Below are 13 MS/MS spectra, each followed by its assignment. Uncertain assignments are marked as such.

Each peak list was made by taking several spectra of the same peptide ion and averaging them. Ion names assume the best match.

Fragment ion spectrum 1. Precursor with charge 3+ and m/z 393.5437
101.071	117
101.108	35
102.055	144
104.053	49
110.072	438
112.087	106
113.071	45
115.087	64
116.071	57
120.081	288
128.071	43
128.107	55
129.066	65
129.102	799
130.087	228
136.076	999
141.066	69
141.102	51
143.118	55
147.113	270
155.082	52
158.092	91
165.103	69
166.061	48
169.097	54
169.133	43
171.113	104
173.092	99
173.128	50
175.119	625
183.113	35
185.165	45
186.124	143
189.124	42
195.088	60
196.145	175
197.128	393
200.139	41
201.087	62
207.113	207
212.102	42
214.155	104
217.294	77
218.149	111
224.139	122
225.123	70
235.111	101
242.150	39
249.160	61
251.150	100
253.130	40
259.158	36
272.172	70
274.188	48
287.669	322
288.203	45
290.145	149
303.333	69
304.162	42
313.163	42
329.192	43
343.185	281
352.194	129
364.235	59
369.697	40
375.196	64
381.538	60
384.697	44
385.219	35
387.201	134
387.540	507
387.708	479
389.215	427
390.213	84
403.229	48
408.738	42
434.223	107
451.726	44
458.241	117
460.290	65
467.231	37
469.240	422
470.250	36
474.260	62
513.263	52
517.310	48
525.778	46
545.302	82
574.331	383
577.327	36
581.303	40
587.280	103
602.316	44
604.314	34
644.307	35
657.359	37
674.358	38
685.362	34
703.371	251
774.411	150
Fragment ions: 175.12 [y1 +R], 290.15 [y2 +D], 389.22 [y3 +V], 517.31 [y4 +K], 259.16 [y4^2], 574.33 [y5 +G], 287.67 [y5^2], 703.37 [y6 +E], 352.19 [y6^2], 774.41 [y7 +A], 387.71 [y7^2], 469.24 [y8^2 +Y], 313.16 [y8^3], 525.78 [y9^2 +L], 242.15 [b2 +QL], 158.09 [y1-NH3], 685.36 [y6-H2O], 343.19 [y6-H2O^2], 224.14 [b2-H2O], 225.12 [b2-NH3], 387.20 [b3-H2O], 458.24 [b4-H2O], 587.28 [b5-H2O], 644.31 [b6-H2O], 101.07 [a1], 214.16 [a2], 387.54 [parent-H2O^3], 173.09 [int(AE-CO)], 186.12 [int(GK)], 201.09 [int(AE)], 207.11 [int(YA-CO)], 235.11 [int(YA)], 101.11 [K immonium], 102.06 [E immonium], 112.09 [R-NH3 immonium], 136.08 [Y immonium], 390.21 [y3 iso1]
Proposed peptide: QLYAEGKVDR (99%)
Mods: none

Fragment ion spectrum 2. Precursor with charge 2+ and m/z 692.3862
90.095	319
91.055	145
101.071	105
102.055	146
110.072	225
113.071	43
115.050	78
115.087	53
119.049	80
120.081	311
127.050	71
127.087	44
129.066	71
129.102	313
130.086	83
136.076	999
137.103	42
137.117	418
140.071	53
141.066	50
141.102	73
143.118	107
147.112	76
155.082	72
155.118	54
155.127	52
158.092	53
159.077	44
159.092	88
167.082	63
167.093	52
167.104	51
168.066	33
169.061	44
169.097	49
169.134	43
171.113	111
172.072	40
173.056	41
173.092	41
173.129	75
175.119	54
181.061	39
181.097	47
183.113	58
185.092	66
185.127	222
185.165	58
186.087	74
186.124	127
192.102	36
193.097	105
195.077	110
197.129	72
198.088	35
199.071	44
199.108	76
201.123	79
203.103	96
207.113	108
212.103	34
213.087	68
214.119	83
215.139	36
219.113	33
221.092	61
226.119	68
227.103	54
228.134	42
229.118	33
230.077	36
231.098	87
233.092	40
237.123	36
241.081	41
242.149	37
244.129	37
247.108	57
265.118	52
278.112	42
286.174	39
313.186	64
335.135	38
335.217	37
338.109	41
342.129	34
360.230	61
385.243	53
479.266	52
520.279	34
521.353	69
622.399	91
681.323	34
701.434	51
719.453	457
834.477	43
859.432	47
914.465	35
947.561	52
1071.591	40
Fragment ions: 185.13 [y1 +R(+10)], 859.43 [y8], 1071.59 [y10 +LV], 214.12 [b2 +NV], 313.19 [b3 +V], 186.12 [a2]
Proposed peptide: NVVLVMTTNAGVR(+10) (90%)
Mods: a heavy SILAC label on R13

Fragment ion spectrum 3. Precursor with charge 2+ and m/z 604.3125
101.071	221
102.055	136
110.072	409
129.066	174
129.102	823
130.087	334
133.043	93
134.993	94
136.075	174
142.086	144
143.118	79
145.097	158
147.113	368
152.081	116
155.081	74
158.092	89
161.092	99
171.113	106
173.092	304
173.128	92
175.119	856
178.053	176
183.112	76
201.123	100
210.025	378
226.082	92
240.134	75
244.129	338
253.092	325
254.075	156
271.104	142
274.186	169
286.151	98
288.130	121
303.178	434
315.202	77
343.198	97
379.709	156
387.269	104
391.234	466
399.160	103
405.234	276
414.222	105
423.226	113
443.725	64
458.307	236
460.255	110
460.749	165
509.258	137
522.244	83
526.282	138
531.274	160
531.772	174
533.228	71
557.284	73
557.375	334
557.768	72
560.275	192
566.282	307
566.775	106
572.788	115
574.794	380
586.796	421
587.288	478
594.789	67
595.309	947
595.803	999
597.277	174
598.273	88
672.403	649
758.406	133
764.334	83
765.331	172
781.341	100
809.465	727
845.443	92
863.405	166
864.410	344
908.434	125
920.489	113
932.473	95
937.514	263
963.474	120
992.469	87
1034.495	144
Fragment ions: 175.12 [y1 +R], 274.19 [y2 +V], 387.27 [y3 +I], 458.31 [y4 +A], 557.38 [y5 +V], 672.40 [y6 +D], 809.47 [y7 +H], 405.23 [y7^2], 937.51 [y8 +Q], 526.28 [y9^2 +N], 271.10 [b2 +(ac)-NN], 399.16 [b3 +Q], 158.09 [y1-NH3], 920.49 [y8-NH3], 460.26 [y8-H2O^2], 460.75 [y8-NH3^2], 253.09 [b2-H2O], 254.08 [b2-NH3], 129.07 [a1], 595.31 [parent-H2O^2], 595.80 [parent-NH3^2], 143.12 [int(VA-CO)], 171.11 [int(VA)], 101.07 [Q immonium], 110.07 [H immonium]
Proposed peptide: (ac)-NNQHDVAIVR (99%)
Mods: acetylation on the N-terminus

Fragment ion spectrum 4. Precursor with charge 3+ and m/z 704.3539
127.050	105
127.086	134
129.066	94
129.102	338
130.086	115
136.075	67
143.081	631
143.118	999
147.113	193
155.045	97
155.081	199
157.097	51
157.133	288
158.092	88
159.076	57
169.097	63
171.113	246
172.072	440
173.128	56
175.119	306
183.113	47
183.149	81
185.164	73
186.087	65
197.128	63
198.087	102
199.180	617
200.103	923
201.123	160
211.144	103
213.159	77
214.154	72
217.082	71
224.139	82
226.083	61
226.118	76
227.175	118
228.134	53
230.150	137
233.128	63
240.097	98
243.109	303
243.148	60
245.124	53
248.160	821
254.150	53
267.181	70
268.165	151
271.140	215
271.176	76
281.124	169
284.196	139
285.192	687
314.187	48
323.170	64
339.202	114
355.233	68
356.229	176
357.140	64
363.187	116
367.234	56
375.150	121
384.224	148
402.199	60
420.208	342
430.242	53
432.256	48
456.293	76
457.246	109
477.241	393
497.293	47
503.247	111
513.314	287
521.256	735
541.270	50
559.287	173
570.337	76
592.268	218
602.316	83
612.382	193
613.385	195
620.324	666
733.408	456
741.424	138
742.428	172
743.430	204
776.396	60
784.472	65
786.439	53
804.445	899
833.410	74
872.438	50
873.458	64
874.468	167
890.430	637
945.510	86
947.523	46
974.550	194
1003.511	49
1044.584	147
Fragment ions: 147.11 [y1 +K], 248.16 [y2 +T], 363.19 [y3 +D], 420.21 [y4 +G], 521.26 [y5 +T], 620.32 [y6 +V], 733.41 [y7 +I], 804.45 [y8 +A], 974.55 [y10 +GI], 129.10 [y1-H2O], 130.09 [y1-NH3], 230.15 [y2-H2O], 402.20 [y4-H2O], 503.25 [y5-H2O], 602.32 [y6-H2O], 786.44 [y8-H2O], 200.10 [int(AAG)], 284.20 [int(AIV)], 355.23 [int(GIAI)], 375.15 [int(TGDT)]
Proposed peptide: MTSM(ox)AETARAAGIAIVTGDTK (60%); alternatively M(ox)TSMAETARAAGIAIVTGDTK (30%)
The doubt is over which residue is modified.

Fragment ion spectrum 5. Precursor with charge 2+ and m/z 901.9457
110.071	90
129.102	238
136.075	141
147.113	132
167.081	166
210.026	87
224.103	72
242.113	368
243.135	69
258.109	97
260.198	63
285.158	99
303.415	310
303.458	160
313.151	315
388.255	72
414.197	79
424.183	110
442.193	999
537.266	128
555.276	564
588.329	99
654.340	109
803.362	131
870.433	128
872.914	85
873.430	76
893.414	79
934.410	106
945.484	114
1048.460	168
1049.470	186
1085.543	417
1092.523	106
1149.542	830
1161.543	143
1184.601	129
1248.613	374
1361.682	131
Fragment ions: 147.11 [y1 +K], 260.20 [y2 +I], 388.26 [y3 +Q], 588.33 [y5 +AE], 945.48 [y8 +EDL], 1092.52 [y9 +M(ox)], 1149.54 [y10 +G], 1248.61 [y11 +V], 242.11 [b3 +(ac)-AAG], 313.15 [b4 +A], 442.19 [b5 +E], 555.28 [b6 +L], 654.34 [b7 +V], 129.10 [y1-H2O], 1085.54 [y10-CH4SO], 1184.60 [y11-CH4SO], 167.08 [b2-H2O], 224.10 [b3-H2O], 424.18 [b5-H2O], 537.27 [b6-H2O], 285.16 [a4], 414.20 [a5], 243.14 [int(EL)], 258.11 [int(EQ)]
Proposed peptide: (ac)-AAGAELVGM(ox)EDLAEQIK (99%)
Mods: acetylation on the N-terminus and oxidation on M9

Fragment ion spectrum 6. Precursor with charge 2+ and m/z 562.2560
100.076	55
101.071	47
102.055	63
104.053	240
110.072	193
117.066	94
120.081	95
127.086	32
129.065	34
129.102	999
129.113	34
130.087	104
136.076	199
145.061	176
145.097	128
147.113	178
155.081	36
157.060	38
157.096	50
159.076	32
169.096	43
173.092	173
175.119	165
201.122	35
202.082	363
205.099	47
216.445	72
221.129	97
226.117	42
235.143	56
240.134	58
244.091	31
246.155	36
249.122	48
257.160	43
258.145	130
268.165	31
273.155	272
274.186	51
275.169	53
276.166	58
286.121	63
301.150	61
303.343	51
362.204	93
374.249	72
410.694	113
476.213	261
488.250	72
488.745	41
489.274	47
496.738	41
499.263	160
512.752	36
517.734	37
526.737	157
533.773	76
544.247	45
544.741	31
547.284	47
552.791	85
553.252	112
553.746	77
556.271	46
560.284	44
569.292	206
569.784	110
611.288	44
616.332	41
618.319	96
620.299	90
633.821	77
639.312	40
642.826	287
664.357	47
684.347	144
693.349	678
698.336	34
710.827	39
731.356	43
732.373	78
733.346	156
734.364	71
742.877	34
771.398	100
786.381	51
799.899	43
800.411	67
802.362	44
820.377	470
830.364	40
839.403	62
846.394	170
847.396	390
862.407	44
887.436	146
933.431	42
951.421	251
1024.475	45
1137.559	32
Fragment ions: 175.12 [y1 +R], 246.16 [y2 +A], 374.25 [y3 +K], 489.27 [y4 +D], 618.32 [y5 +E], 733.35 [y6 +D], 820.38 [y7 +S], 410.69 [y7^2], 951.42 [y8 +M], 476.21 [y8^2], 526.74 [y9^2 +T], 173.09 [b2 +AT], 301.15 [y5-NH3^2], 802.36 [y7-H2O], 517.73 [y9-H2O^2], 155.08 [b2-H2O], 286.12 [b3-H2O], 145.10 [a2], 553.25 [parent-H2O^2], 553.75 [parent-NH3^2], 102.06 [E immonium], 104.05 [M immonium], 129.11 [R immonium]
Proposed peptide: ATMSDEDKAR (99%)
Mods: none

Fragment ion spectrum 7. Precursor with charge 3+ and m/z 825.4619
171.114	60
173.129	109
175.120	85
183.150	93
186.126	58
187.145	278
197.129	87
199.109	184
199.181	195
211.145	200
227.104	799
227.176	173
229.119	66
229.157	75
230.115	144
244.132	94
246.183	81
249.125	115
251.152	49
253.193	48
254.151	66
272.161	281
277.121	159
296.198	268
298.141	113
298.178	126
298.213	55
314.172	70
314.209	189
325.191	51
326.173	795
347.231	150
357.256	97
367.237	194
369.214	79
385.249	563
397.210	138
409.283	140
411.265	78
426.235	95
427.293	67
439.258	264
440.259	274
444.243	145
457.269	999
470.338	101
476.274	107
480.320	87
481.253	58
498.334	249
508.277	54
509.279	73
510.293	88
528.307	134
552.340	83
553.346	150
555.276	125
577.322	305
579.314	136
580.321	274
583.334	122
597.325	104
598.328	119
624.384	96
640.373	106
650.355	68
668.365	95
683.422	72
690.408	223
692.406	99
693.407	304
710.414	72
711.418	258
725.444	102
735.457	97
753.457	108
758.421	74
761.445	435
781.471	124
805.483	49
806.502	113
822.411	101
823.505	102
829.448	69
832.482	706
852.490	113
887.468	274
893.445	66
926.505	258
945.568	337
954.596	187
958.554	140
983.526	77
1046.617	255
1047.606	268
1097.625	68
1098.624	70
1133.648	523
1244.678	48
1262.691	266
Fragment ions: 347.23 [y3 +SLK], 476.27 [y4 +E], 577.32 [y5 +T], 690.41 [y6 +I], 761.45 [y7 +A], 832.48 [y8 +A], 945.57 [y9 +L], 1046.62 [y10 +T], 1133.65 [y11 +S], 1262.69 [y12 +E], 314.17 [b3 +AEL], 829.45 [b8], 1244.68 [y12-H2O], 1047.61 [y10 iso1]
Proposed peptide: AELSKTQAKAALESTLAAITESLK (99%)
Mods: none

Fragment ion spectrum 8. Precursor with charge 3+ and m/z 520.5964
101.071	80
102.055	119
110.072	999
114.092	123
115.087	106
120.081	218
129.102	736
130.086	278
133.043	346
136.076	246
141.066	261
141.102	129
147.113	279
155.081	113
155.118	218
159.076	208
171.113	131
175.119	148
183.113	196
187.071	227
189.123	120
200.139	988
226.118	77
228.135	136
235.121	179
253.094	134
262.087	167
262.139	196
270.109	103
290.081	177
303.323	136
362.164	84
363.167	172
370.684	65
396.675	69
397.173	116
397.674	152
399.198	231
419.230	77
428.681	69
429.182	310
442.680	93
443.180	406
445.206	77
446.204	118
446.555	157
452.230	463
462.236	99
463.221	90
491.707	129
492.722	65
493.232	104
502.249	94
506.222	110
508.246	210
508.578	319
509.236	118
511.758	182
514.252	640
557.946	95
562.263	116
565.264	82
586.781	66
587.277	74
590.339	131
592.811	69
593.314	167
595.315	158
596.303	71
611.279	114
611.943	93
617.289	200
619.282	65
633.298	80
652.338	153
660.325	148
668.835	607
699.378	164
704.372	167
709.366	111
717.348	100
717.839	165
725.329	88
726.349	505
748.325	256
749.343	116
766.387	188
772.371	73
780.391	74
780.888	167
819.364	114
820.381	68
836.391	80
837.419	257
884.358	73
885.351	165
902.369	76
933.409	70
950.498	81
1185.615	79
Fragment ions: 147.11 [y1 +K], 262.14 [y2 +D], 399.20 [y3 +H], 595.32 [y5 +PV], 652.34 [y6 +G], 766.39 [y7 +N], 837.42 [y8 +A], 950.50 [y9 +I], 592.81 [y11^2 +PH], 129.10 [y1-H2O], 130.09 [y1-NH3], 820.38 [y8-NH3], 446.20 [b8-NH3^2], 133.04 [a1], 780.39 [parent^2], 110.07 [H immonium]
Proposed peptide: C(cam)SKPHIANGPVHDK (99%)
Mods: carbamidomethylation on C1

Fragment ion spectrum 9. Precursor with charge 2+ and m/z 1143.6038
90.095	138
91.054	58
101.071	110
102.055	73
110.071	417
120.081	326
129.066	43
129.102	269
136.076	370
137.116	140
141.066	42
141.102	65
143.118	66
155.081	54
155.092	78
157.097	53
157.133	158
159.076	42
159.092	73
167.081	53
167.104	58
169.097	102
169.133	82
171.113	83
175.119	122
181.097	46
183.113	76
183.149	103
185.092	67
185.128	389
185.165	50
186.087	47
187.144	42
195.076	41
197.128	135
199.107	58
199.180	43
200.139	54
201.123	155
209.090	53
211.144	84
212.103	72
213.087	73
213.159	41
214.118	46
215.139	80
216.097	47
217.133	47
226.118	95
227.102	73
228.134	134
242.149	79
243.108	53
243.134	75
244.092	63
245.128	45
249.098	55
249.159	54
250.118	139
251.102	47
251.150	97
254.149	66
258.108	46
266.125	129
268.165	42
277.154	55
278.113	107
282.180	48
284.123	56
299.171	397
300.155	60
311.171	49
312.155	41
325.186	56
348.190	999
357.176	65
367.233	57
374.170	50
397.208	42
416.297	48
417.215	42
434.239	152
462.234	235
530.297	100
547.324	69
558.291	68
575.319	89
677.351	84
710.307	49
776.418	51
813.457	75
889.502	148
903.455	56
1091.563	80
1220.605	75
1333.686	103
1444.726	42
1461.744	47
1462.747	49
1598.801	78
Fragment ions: 348.19 [y2 +YR(+10)], 677.35 [y5 +TID], 776.42 [y6 +V], 889.50 [y7 +I], 1091.56 [y9 +SD], 1220.61 [y10 +E], 1333.69 [y11 +L], 1461.74 [y12 +Q], 1598.80 [y13 +H], 185.13 [b2 +AL], 299.17 [b3 +N], 462.23 [b4 +Y], 575.32 [b5 +L], 1444.73 [y12-NH3], 558.29 [b5-NH3], 157.13 [a2], 434.24 [a4], 547.32 [a5], 101.07 [Q immonium], 102.06 [E immonium], 110.07 [H immonium], 136.08 [Y immonium], 1462.75 [y12 iso1]
Proposed peptide: ALNYLIHQLESDIVTIDYR(+10) (99%)
Mods: a heavy SILAC label on R19

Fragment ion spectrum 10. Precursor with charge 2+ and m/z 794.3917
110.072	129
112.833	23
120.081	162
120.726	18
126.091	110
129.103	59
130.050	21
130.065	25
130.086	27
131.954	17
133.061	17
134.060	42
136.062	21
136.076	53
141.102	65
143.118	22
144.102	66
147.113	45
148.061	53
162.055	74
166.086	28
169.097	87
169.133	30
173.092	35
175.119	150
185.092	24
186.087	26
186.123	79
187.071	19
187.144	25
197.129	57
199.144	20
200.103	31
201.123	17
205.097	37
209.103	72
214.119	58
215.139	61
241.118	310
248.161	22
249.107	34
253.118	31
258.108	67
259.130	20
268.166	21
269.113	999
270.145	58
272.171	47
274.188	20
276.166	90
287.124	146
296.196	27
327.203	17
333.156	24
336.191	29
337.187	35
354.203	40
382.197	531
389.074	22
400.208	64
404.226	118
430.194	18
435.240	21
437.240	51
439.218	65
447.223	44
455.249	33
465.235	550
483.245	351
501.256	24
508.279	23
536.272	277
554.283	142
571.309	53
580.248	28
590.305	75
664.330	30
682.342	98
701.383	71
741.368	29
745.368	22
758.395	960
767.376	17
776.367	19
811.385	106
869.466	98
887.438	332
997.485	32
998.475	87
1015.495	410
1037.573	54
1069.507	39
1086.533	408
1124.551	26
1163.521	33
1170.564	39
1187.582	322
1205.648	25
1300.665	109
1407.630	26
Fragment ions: 175.12 [y1 +R], 276.17 [y2 +T], 404.23 [y3 +Q], 590.31 [y4 +W], 758.40 [y6 +PA], 887.44 [y7 +E], 1015.50 [y8 +Q], 1086.53 [y9 +A], 1187.58 [y10 +T], 1300.67 [y11 +L], 173.09 [b1 +(pam)-T], 998.48 [b9], 741.37 [y6-NH3], 997.49 [y8-H2O], 1069.51 [y9-NH3], 1170.56 [y10-NH3], 430.19 [int(TAQE)]
Proposed peptide: (pam)-TDLTAQEPAWQTR (99%)
Mods: propionamide on the N-terminus

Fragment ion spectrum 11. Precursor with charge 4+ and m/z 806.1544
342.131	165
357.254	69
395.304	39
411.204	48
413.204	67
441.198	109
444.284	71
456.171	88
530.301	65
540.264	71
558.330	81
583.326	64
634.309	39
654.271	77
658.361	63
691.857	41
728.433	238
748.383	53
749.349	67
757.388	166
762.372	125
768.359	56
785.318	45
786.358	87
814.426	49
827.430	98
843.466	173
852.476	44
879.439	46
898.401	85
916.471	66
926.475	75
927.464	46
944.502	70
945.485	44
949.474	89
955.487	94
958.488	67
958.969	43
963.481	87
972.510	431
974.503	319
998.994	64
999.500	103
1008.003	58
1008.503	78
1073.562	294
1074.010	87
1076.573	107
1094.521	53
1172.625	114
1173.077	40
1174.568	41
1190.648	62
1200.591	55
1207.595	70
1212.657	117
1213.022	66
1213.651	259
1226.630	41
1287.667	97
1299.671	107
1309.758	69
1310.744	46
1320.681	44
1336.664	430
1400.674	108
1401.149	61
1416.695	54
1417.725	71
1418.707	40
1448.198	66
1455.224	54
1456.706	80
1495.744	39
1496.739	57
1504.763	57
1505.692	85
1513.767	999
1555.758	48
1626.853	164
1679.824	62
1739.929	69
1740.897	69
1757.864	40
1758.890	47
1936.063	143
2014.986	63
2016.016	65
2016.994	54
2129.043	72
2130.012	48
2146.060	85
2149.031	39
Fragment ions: 357.25 [y3 +PIK], 444.28 [y4 +S], 558.33 [y5 +N], 728.43 [y7 +GI], 843.47 [y8 +D], 974.50 [y9 +M], 1073.56 [y10 +V], 1172.63 [y11 +V], 1287.67 [y12 +D], 1416.70 [y13 +E], 1513.77 [y14 +P], 757.39 [y14^2], 1626.85 [y15 +L], 1739.93 [y16 +I], 1936.06 [y18 +PV], 2149.03 [b20], 1495.74 [y14-H2O], 1496.74 [y14-NH3], 748.38 [y14-H2O^2], 342.13 [int(PED)], 441.20 [int(PEDV)], 456.17 [int(PDDQ)], 540.26 [int(PEDVV)], 654.27 [int(PTPDDQ)]
Proposed peptide: DGTVM(ox)PTPDDQLPVILPEDVVMDGINSPIK (90%)
Mods: oxidation on M5

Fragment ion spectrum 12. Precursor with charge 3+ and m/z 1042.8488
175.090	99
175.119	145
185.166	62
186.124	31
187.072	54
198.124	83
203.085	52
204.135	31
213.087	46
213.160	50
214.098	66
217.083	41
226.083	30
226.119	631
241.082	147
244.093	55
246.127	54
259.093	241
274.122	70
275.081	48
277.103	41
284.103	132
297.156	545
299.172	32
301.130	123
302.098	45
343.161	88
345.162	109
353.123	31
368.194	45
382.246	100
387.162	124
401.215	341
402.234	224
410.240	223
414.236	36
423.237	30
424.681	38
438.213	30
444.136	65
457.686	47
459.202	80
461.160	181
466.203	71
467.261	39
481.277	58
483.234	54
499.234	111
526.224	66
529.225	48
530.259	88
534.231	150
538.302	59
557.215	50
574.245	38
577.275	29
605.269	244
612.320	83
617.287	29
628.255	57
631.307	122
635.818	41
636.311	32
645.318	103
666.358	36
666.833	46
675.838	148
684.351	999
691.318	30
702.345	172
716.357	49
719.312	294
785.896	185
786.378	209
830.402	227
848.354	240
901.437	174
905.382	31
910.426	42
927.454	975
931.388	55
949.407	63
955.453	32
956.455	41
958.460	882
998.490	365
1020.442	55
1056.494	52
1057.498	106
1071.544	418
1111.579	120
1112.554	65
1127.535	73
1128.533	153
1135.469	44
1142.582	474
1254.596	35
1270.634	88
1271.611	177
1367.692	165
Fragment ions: 175.12 [y1 +R], 401.22 [y3 +PE], 530.26 [y4 +E], 631.31 [y5 +T], 702.35 [y6 +A], 830.40 [y7 +Q], 901.44 [y8 +A], 958.46 [y9 +G], 1071.54 [y10 +L], 1142.58 [y11 +A], 1270.63 [y12 +Q], 635.82 [y12^2], 1367.69 [y13 +P], 684.35 [y13^2], 343.16 [y6-NH3^2], 675.84 [y13-NH3^2], 297.16 [int(PQA)], 410.24 [int(PQAL)], 467.26 [int(PQALG)], 538.30 [int(PQALGA)], 636.31 [y12^2 iso1]
Proposed peptide: RRLLGSFNHGSM(ox)ANAMPQALGAQATEPER (50%); alternatively RRLLGSFNHGSMANAM(ox)PQALGAQATEPER (35%)
The doubt is over which residue is modified.

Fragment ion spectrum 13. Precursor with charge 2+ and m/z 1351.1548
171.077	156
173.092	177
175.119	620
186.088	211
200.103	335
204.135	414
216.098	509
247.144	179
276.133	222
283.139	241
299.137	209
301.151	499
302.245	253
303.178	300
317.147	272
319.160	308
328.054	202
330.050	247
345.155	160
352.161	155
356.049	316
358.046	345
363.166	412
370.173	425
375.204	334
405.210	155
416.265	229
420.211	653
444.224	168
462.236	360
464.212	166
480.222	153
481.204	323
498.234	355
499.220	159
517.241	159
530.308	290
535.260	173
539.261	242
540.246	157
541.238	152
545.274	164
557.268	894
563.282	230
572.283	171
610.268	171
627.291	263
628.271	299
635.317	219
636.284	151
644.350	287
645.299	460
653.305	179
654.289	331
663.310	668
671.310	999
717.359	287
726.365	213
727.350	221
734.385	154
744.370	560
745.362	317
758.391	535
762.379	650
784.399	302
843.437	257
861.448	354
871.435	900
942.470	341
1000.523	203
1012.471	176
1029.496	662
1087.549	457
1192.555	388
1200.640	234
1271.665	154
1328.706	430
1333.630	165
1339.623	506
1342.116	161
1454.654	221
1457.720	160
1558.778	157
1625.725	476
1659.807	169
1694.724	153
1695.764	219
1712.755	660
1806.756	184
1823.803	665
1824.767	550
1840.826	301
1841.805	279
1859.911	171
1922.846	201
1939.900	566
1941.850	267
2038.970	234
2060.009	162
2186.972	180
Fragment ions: 175.12 [y1 +R], 303.18 [y2 +Q], 416.27 [y3 +L], 530.31 [y4 +N], 644.35 [y5 +N], 758.39 [y6 +N], 1000.52 [y8 +EI], 1087.55 [y9 +S], 1200.64 [y10 +L], 1271.67 [y11 +A], 1328.71 [y12 +G], 1457.72 [y13 +E], 1558.78 [y14 +T], 1659.81 [y15 +T], 216.10 [a2], 1342.12 [parent-H2O^2]
Proposed peptide: (cm)-NANDGISLAQTTEGALSEINNNLQR (99%)
Mods: carboxymethylation on the N-terminus

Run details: The sample analysed here came from Escherichia coli. Frag. method: HCD.